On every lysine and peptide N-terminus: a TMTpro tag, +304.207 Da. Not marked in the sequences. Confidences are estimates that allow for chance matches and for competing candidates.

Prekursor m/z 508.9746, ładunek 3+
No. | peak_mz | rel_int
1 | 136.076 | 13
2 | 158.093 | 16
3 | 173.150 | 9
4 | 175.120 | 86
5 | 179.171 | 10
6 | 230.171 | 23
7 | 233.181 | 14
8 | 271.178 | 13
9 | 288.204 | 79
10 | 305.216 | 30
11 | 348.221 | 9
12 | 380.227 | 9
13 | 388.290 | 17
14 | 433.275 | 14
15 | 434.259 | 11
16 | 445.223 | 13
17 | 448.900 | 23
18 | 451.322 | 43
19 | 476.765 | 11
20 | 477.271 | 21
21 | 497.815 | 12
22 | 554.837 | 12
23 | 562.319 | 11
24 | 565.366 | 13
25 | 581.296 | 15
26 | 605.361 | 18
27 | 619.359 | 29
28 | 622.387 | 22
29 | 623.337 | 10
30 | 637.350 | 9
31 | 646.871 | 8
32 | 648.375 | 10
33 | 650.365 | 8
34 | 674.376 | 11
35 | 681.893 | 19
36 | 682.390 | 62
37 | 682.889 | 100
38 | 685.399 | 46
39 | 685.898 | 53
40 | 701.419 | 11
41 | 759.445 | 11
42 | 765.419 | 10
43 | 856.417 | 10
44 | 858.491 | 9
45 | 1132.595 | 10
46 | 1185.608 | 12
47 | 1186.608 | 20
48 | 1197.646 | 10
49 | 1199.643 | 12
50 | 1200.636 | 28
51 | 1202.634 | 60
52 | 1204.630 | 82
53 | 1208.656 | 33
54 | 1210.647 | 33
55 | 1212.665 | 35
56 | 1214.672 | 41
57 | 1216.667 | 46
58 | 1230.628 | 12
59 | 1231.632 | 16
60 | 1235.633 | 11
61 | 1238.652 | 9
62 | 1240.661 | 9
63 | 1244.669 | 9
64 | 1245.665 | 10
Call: QEKNELR
Chance of being right: 99%
Mods: only the fixed ones; Calculated mass: 1523.8917 Da; Bond coverage: 6 of 6; Protein match: WD repeat-containing protein 47 (Wdr47, Q8CGF6); Organism: Mus musculus
Assignments: [(158.093, "y1-NH3"), (175.120, "y1"), (271.178, "y2-NH3"), (288.204, "y2"), (305.216, "whole tag"), (433.275, "b1"), (497.815, "b3^2"), (554.837, "b4^2"), (562.319, "b2"), (619.359, "b5^2")]

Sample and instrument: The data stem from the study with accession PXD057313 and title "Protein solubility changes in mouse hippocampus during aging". The origin of the sample is Mus musculus. The sample: run type: fraction series; material: hippocampus; fraction: 40. The protease here was trypsin. Acquisition: HCD on Orbitrap Exploris 480.